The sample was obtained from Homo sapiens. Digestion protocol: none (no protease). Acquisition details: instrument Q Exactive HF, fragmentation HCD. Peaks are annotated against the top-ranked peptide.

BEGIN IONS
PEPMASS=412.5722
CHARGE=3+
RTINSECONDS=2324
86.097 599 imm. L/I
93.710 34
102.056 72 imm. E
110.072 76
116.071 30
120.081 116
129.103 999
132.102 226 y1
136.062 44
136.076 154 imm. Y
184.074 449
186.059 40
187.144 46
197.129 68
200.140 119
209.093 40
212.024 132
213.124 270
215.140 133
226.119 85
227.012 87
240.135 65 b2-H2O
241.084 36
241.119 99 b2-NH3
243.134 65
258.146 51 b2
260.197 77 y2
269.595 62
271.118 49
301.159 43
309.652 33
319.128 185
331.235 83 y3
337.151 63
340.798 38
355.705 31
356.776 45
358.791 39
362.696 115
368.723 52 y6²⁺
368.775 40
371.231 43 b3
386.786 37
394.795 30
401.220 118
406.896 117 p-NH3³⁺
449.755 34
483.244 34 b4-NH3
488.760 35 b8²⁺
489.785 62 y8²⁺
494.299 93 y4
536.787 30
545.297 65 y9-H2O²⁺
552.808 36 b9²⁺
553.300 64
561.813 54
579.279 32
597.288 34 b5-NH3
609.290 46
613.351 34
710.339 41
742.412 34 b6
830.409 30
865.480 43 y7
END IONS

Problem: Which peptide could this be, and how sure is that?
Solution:
1. KELENKYAKL (0.99)